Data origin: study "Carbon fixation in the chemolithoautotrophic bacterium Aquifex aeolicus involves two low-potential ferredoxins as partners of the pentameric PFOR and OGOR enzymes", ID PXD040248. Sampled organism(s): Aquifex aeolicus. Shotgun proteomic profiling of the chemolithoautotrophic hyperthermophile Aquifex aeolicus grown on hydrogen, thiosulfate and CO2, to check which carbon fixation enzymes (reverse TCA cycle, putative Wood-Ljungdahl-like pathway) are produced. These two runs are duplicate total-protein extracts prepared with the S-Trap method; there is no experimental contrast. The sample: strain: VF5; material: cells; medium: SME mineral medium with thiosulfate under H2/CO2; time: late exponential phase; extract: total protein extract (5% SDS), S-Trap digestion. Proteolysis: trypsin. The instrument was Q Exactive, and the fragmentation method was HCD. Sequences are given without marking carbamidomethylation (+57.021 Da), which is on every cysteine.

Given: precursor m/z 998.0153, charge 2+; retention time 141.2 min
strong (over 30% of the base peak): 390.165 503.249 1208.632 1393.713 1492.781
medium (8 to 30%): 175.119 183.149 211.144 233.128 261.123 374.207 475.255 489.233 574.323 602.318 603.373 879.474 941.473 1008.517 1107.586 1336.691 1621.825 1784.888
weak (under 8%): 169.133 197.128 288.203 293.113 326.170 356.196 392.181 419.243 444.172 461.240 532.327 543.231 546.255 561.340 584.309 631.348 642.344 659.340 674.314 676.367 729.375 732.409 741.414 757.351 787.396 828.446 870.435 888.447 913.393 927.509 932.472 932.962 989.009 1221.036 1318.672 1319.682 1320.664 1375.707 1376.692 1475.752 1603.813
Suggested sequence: LPYEVGQTVEFEALMLR
Assignment confidence: almost certain, 99%
Next best: -
Modifications: none
Chemical formula: C91H143N21O27S
Theoretical neutral mass: 1994.0183 Da
Precursor mass error: -1.1 ppm
Share of listed intensity explained: 90%
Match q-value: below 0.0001
Protein: Large ribosomal subunit protein bL21 (rplU, O67560)
Peak annotations: [(175.119, "y1"), (288.203, "y2"), (419.243, "y3"), (532.327, "y4"), (732.409, "y6"), (879.474, "y7"), (1008.517, "y8"), (1107.586, "y9"), (1208.632, "y10"), (1336.691, "y11"), (1393.713, "y12"), (1492.781, "y13"), (1621.825, "y14"), (1784.888, "y15"), (941.473, "y16++"), (211.144, "b2"), (374.207, "b3"), (503.249, "b4"), (602.318, "b5"), (659.340, "b6"), (787.396, "b7"), (888.447, "b8"), (1318.672, "y11-H2O"), (1375.707, "y12-H2O"), (1376.692, "y12-NH3"), (1475.752, "y13-NH3"), (1603.813, "y14-H2O"), (932.472, "y16-H2O++"), (932.962, "y16-NH3++"), (356.196, "b3-H2O"), (584.309, "b5-H2O"), (870.435, "b8-H2O"), (183.149, "a2"), (475.255, "a4"), (574.323, "a5"), (631.348, "a6"), (989.009, "precursor-H2O++"), (233.128, "int PY-CO"), (261.123, "int PY"), (293.113, "int YE"), (390.165, "int PYE"), (392.181, "int YEV"), (461.240, "int FEAL"), (489.233, "int PYEV"), (546.255, "int PYEVG"), (674.314, "int PYEVGQ")]